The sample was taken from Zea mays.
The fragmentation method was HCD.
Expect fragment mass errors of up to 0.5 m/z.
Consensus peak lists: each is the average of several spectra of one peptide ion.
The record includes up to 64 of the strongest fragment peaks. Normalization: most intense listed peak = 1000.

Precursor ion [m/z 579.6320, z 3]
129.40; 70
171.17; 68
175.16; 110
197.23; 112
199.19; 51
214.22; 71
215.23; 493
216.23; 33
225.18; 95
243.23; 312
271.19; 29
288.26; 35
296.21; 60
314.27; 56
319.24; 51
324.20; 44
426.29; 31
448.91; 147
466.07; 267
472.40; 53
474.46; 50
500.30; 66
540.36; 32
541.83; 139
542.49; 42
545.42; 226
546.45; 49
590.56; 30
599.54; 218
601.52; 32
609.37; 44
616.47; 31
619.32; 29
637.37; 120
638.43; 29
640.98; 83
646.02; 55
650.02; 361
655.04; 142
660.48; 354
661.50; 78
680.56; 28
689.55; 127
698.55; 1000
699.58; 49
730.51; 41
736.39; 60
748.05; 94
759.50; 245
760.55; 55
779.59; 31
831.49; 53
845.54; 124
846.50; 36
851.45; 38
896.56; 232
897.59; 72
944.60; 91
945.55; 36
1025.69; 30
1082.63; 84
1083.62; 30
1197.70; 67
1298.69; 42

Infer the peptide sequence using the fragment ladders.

The neutral mass of the precursor (m/z 579.6320, 3+) is 1735.874 Da.

Series: y; read from: C-terminus; start: water plus a proton (19.018):
y1 175.16: +156.14 = R
y2 288.26: +113.10 = L/I
y ion 474.46: +186.20 = a gap (could be W, or A + D, or E + G, or S + V, in either order)
y ion 545.42: +70.96 = A
y ion 660.48: +115.06 = D
y ion 759.50: +99.02 = V
y ion 896.56: +137.06 = H
y ion 1025.69: +129.13 = E
y ion 1082.63: +56.94 = G
y ion 1197.70: +115.07 = D
y ion 1298.69: +100.99 = T
What remains between the final y ion and the whole peptide (MH+)? 438.19 = a gap, not read here

Beginning at a proton (1.007), read the b ions from the N-terminus:
b2 243.23: +242.22 = a gap (could be E + L/I, or K/Q + N, in either order)
b ion 540.36: +297.13 = a gap, not read here

Across the two ladders, b 243.23 to the complement of y 1298.69: 195.97 = a gap (could be P + V, in either order)

Sequence with mass gaps: <gap 242.22><gap 195.97>TDGEHVDA<gap 186.20>LR. Mass does not tell L from I, so L stands for either.

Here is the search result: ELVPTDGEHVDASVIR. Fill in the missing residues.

EL weighs 242.127, for the gap of 242.22.
VP weighs 196.121, for the gap of 195.97.
SV weighs 186.100, for the gap of 186.20.
Total: 1735.874 Da calculated, 1735.874 Da from the precursor.

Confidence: secure
Fragment annotation:
y1	175.16
a2	215.23
b2-H2O	225.18
b2	243.23
y2	288.26
a3	314.27
b3-H2O	324.20
y8²⁺	448.91
y13³⁺	466.07
y4	474.46
b5	540.36
y10²⁺	541.83
y5	545.42
y5 M+1	546.45
y11²⁺	599.54
b6-H2O	637.37
b6-H2O M+1	638.43
y12-H2O²⁺	640.98
y12²⁺	650.02
y6	660.48
y6 M+1	661.50
y13-H2O²⁺	689.55
y13²⁺	698.55
y14²⁺	748.05
y7	759.50
y7 M+1	760.55
y8	896.56
y8 M+1	897.59
y9	1025.69
y10	1082.63
y10 M+1	1083.62
y11	1197.70
y12	1298.69